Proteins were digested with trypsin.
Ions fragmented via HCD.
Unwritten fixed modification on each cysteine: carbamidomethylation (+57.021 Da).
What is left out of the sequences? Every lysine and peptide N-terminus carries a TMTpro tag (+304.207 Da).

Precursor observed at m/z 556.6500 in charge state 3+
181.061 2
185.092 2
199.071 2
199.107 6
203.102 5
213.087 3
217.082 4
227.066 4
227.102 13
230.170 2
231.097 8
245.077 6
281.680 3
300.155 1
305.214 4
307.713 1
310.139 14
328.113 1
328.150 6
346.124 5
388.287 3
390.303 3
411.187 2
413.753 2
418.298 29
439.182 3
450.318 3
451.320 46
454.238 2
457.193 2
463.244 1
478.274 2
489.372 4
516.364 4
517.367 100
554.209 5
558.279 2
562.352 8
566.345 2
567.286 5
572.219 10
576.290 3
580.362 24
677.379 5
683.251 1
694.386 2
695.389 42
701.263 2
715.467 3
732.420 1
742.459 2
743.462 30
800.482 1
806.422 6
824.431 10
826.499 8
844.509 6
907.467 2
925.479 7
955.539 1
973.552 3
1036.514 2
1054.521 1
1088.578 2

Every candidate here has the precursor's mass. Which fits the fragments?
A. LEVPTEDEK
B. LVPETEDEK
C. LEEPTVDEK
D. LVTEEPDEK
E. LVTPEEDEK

B, which is LVPETEDEK. The number of matched b and y ions is 11 for A, 14 for B, 6 for C, 8 for D and 11 for E.

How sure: confident
Interpreted peaks: 517.367 [b2], 451.320 [y1], 695.389 [y3], 743.462 [b4], 418.298 [b1], 580.362 [y2], 310.139 [int. PET-H2O], 227.102 [int. PE], 824.431 [y4], 572.219 [int. PETED], 562.352 [y2-H2O], 826.499 [b5-H2O], 231.097 [int. ET], 925.479 [y5], 844.509 [b5], 245.077 [int. ED], 199.107 [int. PE-CO], 328.150 [int. PET], 806.422 [y4-H2O], 567.286 [y7-H2O++], 203.102 [int. ET-CO], 346.124 [int. TED], 677.379 [y3-H2O], 305.214 [whole tag], 489.372 [a2], 217.082 [int. ED-CO], 227.066 [int. ED-H2O], 390.303 [a1], 281.680 [y2-H2O++], 576.290 [y7++], 973.552 [b6], 213.087 [int. ET-H2O], 715.467 [a4], 1036.514 [y6-H2O], 1088.578 [b7], 457.193 [int. PETE], 907.467 [y5-H2O], 701.263 [int. PETEDE], 454.238 [y5-H2O++], 328.113 [int. TED-H2O], 1054.521 [y6], 955.539 [b6-H2O], 463.244 [y5++]